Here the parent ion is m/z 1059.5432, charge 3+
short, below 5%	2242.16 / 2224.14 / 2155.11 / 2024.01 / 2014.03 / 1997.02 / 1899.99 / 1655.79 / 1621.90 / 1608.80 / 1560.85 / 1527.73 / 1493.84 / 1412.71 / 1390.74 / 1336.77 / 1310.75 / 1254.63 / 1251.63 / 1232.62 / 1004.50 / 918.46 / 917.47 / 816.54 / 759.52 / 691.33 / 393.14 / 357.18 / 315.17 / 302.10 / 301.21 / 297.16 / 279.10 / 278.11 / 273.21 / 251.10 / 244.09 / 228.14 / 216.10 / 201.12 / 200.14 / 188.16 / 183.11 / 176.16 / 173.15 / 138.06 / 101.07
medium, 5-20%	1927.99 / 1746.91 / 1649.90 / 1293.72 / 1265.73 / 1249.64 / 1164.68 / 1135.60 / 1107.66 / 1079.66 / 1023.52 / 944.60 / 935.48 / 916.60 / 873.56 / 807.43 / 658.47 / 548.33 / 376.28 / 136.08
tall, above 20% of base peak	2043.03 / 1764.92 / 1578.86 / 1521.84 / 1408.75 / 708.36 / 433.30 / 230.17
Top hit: [+229.1629]-AK[+229.1629]TGGAYGEDLGADYNLSQVC[+57.0215]DGK[+229.1629]
Match confidence: almost certain
Modified residues: a TMT 6/10/11-plex tag on the N-terminus, a TMT 6/10/11-plex tag on K2, carbamidomethylation on C21 and a TMT 6/10/11-plex tag on K24
Calculated monoisotopic mass: 3175.6064 Da
Precursor error: +0.4 ppm
Explained intensity: 89%
Organism: Homo sapiens
Neutral mass: 3175.608 Da
Order taken from the database: none
Assigned peaks:
imm Q: 101.07
imm Y: 136.08
int LS-H2O: 183.11
int NL-CO: 200.14
int LS: 201.12
int SQ: 216.10
int NL: 228.14
cleaved tag: 230.17
int GAD: 244.09
int DY-CO: 251.10
a1+: 273.21
int YN: 278.11
int DY: 279.10
int NLS-H2O: 297.16
b1+: 301.21
int GED: 302.10
int NLS: 315.17
int DLGA: 357.18
y1+: 376.28
int DYN: 393.14
y2+: 433.30
y3+: 548.33
b2+: 658.47
y4-NH3+: 691.33
y4+: 708.36
b3+: 759.52
y5+: 807.43
b4+: 816.54
b5+: 873.56
a6+: 916.60
y6-H2O+: 917.47
y6-NH3+: 918.46
y6+: 935.48
b6+: 944.60
y7-H2O+: 1004.50
a7+: 1079.66
b7+: 1107.66
y8+: 1135.60
b8+: 1164.68
y9-NH3+: 1232.62
y9+: 1249.64
a9+: 1265.73
b9+: 1293.72
b10-H2O+: 1390.74
b10+: 1408.75
y10+: 1412.71
a11+: 1493.84
b11+: 1521.84
y11+: 1527.73
b12-H2O+: 1560.85
b12+: 1578.86
a13+: 1621.90
b13+: 1649.90
y13+: 1655.79
b14-H2O+: 1746.91
b14+: 1764.92
a15+: 1899.99
b15+: 1927.99
b16-H2O+: 2024.01
b17+: 2155.11
b18-H2O+: 2224.14
b18+: 2242.16

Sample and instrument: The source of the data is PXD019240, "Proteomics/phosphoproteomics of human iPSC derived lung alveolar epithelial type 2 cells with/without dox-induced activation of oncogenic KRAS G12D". Origin (species): Homo sapiens. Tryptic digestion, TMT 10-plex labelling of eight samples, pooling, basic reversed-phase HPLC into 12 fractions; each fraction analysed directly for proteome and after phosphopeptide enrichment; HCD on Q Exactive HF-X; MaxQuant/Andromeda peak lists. Sample details: strain: iPSC line with NKX2-1 GFP and SFTPC tdTomato reporters; material: iPSC-derived alveolar epithelial type 2 cells; genotype: doxycycline-inducible KRAS G12D in AAVS1; extract: whole proteome; tmt mix: doxycycline vs vehicle. Protease: trypsin. Mass spectrometer: Q Exactive HF-X. Charge deconvolution was applied to those fragments whose charge was readable.